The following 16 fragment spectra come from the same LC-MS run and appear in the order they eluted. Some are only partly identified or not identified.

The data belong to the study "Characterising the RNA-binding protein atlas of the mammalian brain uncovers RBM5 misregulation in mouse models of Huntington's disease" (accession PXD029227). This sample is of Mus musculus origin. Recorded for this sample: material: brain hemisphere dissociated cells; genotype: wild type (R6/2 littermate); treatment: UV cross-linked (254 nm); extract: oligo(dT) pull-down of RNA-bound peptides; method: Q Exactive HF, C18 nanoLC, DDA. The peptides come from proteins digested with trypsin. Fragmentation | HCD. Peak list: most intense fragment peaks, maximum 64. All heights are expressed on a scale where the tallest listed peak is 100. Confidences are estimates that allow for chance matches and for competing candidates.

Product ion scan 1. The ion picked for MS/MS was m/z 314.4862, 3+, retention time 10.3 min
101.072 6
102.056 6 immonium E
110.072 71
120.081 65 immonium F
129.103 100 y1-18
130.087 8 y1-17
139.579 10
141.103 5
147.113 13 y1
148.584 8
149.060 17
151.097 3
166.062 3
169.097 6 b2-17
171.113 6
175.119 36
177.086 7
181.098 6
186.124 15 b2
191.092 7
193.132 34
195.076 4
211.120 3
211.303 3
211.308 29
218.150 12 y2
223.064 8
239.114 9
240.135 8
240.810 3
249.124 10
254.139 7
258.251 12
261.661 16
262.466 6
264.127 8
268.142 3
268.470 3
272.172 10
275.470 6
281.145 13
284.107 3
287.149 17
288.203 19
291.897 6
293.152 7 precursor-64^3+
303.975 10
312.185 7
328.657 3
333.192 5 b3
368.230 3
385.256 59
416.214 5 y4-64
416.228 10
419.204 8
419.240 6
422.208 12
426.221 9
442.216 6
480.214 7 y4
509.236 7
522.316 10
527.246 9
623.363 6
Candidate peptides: {"GKFEDM[+15.9949]AK": "confident"}
PTMs: oxidation on M6

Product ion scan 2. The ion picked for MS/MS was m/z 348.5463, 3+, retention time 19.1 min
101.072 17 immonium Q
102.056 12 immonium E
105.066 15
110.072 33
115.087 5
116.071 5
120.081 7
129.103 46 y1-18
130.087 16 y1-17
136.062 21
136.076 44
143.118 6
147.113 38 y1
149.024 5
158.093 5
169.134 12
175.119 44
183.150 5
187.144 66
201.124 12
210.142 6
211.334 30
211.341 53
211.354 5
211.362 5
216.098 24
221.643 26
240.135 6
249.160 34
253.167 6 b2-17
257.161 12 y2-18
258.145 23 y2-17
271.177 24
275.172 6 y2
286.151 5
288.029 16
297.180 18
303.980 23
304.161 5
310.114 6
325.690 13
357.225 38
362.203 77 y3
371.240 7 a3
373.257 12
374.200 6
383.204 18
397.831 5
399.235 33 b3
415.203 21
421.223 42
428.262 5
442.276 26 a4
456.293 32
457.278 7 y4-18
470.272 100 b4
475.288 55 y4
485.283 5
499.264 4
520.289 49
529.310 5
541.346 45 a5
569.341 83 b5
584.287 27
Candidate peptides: {"IREAVISQK": "confident"}
PTMs: none

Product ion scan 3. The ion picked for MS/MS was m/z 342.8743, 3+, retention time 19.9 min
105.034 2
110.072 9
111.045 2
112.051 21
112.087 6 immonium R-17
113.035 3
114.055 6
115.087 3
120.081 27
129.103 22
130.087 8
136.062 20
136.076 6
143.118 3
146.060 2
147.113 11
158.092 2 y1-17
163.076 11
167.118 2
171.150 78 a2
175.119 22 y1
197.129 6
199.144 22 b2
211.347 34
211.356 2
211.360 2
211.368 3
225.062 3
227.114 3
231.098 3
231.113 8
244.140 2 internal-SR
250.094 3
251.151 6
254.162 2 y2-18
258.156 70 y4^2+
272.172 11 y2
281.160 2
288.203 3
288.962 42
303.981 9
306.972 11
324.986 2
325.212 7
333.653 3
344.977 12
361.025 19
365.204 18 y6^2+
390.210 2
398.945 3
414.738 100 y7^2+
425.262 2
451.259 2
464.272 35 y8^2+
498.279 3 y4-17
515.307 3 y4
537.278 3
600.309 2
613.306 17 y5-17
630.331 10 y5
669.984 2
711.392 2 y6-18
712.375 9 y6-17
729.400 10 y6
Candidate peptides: {"VVVVDSRPR": "confident"}
PTMs: none
Protein match: Translation initiation factor eIF2B subunit delta (Eif2b4, Q61749)

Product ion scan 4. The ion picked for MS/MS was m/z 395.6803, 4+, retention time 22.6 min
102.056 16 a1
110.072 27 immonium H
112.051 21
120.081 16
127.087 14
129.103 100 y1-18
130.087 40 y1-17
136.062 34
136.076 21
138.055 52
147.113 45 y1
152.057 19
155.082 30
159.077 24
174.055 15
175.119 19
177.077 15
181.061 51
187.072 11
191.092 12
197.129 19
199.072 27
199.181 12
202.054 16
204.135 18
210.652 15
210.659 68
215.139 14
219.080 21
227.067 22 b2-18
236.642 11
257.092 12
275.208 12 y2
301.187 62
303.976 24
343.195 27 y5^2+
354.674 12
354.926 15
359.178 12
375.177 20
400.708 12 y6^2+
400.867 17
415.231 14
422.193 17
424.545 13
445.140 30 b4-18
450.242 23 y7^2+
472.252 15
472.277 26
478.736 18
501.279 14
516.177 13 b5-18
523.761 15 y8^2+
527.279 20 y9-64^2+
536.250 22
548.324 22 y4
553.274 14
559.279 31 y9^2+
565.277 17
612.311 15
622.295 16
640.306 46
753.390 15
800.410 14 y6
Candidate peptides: {"EDAM[+15.9949]AM[+15.9949]VDHC[+57.0215]LKK": "confident"}
PTMs: oxidation on M4, oxidation on M6 and carbamidomethylation on C10

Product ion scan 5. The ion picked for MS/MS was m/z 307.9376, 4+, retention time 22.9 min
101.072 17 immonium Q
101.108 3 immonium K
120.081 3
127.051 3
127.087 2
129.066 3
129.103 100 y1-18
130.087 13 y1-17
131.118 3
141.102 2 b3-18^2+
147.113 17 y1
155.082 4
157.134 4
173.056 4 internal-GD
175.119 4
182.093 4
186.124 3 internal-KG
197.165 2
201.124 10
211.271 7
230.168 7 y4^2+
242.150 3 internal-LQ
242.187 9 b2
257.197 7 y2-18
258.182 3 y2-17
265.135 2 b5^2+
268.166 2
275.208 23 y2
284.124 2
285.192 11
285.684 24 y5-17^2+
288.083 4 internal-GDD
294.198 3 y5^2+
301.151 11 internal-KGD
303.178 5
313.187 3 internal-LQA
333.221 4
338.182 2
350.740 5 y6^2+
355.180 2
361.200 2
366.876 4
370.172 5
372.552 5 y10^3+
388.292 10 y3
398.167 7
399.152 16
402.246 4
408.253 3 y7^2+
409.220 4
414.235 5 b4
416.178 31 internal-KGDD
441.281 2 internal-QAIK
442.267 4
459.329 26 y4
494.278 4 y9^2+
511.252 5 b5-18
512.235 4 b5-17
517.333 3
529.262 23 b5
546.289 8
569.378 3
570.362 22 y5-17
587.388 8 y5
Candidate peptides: {"LKGDDLQAIKK": "confident"}
PTMs: none
Protein match: Heterogeneous nuclear ribonucleoproteins C1/C2 (Hnrnpc, Q9Z204)

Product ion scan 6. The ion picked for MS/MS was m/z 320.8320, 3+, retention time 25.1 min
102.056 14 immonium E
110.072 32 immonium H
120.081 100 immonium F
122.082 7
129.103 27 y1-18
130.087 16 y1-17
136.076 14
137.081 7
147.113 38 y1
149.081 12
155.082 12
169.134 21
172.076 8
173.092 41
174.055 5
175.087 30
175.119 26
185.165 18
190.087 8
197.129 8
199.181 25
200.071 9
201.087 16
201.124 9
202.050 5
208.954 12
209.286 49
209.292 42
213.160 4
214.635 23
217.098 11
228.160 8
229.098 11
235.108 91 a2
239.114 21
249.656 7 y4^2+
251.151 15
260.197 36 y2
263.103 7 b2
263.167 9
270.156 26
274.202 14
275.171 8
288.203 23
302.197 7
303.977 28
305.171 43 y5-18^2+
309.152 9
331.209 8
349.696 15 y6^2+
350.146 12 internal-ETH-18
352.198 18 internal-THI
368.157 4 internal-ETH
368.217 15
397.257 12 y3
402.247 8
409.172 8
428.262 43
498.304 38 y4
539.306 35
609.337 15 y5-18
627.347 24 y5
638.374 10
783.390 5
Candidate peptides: {"DFAETHIK": "confident"}
PTMs: none
Protein match: Leucine-rich PPR motif-containing protein, mitochondrial (Lrpprc, Q6PB66)

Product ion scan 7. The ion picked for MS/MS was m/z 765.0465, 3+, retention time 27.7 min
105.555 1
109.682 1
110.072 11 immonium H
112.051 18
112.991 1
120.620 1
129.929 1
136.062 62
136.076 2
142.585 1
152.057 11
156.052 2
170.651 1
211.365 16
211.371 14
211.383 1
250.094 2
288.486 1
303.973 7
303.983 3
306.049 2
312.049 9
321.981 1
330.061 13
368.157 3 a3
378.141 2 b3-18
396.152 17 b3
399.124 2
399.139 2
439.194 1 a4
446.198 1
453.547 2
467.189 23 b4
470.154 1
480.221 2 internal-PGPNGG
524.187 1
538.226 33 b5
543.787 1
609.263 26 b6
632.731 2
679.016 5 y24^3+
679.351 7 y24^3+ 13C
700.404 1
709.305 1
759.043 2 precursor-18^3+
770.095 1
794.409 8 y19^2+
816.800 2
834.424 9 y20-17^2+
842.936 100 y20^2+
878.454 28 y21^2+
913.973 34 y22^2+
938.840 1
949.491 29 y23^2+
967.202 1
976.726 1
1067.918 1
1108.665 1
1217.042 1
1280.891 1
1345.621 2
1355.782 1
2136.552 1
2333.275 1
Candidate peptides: {"[+42.0106]-SEHAAAPGPGPNGGGGGGAAPVRGPR": "possible"}

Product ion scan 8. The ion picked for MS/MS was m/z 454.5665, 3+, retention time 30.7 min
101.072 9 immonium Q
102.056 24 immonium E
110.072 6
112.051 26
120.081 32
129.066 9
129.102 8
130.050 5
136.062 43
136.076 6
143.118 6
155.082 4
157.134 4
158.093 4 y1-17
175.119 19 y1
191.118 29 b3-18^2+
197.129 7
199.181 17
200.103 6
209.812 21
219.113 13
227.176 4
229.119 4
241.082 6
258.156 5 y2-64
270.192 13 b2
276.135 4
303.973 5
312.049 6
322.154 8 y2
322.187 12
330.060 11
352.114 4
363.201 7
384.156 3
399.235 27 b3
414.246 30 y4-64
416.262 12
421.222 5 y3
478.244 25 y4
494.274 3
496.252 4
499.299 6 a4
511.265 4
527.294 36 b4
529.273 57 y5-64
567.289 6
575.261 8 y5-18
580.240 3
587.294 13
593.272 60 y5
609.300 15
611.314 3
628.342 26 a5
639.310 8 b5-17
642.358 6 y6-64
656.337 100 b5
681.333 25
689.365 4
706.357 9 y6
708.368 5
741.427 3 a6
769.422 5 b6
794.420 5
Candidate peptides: {"RLEQEIDGVM[+15.9949]R": "confident"}
PTMs: oxidation on M10
Protein match: Voltage-dependent calcium channel subunit alpha-2/delta-2 (Cacna2d2, Q6PHS9)

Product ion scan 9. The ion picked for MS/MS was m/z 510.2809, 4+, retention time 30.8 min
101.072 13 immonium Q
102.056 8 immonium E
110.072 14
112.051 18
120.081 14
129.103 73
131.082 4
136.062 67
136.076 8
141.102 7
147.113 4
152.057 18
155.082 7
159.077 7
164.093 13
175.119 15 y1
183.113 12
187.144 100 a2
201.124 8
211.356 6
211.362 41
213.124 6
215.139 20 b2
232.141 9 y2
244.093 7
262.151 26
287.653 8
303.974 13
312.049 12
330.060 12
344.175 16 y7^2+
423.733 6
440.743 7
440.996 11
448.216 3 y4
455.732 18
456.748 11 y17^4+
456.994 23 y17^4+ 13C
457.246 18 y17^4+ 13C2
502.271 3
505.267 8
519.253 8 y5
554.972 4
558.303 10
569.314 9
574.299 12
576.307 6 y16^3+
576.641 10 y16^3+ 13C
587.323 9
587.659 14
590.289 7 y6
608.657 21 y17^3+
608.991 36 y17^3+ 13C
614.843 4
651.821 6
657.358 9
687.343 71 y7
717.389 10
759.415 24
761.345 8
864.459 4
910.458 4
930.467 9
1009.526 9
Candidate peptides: {"TLPGM[+15.9949]NRPIQVKPAASEGR": "probable"}
PTMs: oxidation on M5
Protein match: CUGBP Elav-like family member 6 (Celf6, Q7TN33)

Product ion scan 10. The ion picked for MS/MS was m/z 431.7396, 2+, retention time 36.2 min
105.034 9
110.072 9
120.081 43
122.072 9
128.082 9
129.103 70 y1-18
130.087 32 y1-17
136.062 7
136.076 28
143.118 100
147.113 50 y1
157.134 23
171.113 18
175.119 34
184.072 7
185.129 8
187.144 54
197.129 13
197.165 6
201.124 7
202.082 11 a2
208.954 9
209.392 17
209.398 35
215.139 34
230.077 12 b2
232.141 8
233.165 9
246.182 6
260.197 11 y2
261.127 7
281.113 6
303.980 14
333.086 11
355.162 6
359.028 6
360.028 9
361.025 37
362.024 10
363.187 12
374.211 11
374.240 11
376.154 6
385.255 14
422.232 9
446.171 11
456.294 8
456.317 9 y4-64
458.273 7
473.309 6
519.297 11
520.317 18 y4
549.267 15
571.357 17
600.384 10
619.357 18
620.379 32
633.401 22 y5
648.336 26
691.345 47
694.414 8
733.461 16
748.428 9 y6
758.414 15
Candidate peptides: {"NDIM[+15.9949]LIK": "probable"}
PTMs: oxidation on M4

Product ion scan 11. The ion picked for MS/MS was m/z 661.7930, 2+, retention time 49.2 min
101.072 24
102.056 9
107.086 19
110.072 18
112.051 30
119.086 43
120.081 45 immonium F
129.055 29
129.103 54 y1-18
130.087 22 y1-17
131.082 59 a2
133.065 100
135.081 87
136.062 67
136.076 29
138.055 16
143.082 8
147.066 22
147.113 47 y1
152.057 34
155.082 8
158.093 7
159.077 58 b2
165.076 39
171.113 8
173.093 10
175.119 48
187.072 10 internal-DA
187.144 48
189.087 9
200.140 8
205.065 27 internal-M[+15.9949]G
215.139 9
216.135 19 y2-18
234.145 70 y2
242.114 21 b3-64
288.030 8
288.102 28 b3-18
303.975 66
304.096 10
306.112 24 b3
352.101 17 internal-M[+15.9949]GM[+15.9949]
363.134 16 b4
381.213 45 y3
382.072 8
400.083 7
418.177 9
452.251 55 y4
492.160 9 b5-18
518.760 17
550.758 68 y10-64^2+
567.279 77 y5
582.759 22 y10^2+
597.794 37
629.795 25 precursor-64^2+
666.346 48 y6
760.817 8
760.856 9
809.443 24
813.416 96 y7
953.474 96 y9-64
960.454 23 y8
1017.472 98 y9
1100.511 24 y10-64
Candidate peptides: {"SAM[+15.9949]GM[+15.9949]FVDAFSK": "confident"}
PTMs: oxidation on M3 and oxidation on M5
Protein match: Exocyst complex component 8 (Exoc8, Q6PGF7)

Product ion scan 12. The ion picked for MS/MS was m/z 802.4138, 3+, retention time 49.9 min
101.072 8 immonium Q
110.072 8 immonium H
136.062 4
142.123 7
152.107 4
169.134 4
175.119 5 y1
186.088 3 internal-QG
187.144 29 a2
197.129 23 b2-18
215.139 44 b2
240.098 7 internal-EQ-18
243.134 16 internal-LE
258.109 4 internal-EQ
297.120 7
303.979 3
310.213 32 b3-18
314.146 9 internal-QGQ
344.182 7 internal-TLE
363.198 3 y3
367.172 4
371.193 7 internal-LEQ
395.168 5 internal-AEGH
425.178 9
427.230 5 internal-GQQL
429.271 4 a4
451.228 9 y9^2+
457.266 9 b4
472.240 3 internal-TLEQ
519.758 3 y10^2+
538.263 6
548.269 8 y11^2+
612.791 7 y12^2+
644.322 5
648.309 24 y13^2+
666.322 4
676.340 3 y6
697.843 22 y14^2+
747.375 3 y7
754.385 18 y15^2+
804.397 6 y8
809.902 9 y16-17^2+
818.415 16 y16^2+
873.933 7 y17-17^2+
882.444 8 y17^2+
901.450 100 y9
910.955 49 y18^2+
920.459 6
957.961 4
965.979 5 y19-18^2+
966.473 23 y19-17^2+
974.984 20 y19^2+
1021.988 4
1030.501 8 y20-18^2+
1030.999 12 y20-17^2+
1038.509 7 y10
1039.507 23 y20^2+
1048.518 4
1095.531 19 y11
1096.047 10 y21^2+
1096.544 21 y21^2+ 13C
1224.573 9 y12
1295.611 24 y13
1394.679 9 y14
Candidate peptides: {"LTLEQGQQLVAEGHPGANQASTR": "confident"}
PTMs: none
Protein match: Spectrin beta chain (Sptbn2, Q68FG2)

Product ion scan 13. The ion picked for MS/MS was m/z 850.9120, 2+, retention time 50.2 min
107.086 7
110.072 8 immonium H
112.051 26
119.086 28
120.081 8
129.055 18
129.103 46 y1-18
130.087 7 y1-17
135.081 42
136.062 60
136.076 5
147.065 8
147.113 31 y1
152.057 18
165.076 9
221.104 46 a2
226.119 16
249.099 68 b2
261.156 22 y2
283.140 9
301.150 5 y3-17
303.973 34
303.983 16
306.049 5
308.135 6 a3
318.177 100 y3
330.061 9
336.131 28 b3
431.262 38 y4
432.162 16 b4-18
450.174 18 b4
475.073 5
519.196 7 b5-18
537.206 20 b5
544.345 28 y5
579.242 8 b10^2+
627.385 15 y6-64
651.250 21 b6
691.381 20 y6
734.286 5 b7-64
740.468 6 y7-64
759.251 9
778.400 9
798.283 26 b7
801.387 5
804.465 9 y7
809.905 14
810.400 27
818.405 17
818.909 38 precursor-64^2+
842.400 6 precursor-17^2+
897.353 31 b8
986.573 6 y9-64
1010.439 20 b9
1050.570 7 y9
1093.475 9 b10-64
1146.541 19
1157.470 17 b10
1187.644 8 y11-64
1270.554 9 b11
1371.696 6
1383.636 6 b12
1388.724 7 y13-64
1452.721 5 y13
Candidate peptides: {"[-17.0265]-QHSNSNM[+15.9949]VIM[+15.9949]LIGNK": "confident"}
PTMs: cyclisation to pyroglutamate on the N-terminus, oxidation on M7 and oxidation on M10
Protein match: Ras-related protein Rab-2A (Rab2a, P53994)

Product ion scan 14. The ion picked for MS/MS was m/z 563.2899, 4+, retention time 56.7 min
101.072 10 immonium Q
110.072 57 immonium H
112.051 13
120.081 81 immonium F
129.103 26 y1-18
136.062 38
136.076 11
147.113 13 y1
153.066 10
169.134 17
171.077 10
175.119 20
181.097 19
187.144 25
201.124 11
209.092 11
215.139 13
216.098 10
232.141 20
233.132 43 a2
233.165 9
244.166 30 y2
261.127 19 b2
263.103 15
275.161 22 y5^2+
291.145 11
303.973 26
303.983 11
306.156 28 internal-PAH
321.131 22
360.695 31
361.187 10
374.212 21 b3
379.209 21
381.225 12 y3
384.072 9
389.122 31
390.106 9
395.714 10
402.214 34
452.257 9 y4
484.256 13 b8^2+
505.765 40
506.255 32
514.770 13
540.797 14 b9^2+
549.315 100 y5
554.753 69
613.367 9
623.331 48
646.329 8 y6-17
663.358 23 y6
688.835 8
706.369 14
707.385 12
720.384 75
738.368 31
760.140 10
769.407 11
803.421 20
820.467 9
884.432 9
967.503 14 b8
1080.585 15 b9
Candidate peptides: {"M[+15.9949]LINQHTLIFDGSTNPAHPK": "confident"}
PTMs: oxidation on M1
Protein match: [Pyruvate dehydrogenase (acetyl-transferring)] kinase isozyme 2, mitochondrial (Pdk2, Q9JK42)

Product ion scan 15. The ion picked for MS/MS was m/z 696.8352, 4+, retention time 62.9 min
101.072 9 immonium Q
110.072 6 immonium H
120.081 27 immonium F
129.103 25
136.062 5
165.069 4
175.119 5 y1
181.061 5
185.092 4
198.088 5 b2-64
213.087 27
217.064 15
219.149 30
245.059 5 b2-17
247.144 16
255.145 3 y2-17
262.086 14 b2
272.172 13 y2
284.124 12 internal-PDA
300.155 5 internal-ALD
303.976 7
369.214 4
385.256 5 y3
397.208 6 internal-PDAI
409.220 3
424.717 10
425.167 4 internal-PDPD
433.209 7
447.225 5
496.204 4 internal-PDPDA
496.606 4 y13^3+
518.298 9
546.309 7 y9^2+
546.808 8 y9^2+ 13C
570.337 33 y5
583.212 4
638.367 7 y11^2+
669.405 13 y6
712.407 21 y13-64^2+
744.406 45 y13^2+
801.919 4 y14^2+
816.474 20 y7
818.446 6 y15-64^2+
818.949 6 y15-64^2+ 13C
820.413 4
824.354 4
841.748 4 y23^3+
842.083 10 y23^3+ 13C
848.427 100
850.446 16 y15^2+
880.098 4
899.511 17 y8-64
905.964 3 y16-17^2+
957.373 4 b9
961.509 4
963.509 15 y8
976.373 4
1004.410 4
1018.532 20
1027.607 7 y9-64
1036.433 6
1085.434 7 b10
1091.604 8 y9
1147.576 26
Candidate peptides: {"M[+15.9949]NGALDHSDQPDPDAIKM[+15.9949]FVGQIPR": "confident"}
PTMs: oxidation on M1 and oxidation on M18
Protein match: CUGBP Elav-like family member 2 (Celf2, Q9Z0H4)

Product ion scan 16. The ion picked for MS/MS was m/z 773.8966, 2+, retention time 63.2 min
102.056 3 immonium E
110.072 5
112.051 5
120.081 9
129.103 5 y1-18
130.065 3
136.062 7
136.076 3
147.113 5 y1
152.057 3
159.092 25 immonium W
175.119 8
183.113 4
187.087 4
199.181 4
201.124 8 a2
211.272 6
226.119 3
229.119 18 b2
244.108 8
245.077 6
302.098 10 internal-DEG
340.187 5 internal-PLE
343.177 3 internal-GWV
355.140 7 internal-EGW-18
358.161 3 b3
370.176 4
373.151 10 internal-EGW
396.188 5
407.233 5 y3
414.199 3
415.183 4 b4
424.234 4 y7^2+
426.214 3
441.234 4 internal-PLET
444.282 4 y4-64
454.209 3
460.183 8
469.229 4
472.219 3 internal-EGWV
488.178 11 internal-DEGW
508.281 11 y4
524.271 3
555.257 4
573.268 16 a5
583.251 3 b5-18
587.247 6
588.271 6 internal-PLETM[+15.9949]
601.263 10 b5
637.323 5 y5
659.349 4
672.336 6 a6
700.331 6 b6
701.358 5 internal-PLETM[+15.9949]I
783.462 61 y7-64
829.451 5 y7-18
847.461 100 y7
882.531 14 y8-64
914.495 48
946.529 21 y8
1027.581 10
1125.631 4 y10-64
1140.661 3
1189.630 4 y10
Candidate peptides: {"LDEGWVPLETM[+15.9949]IK": "confident"}
PTMs: oxidation on M11
Protein match: Lupus La protein homolog (Ssb, P32067)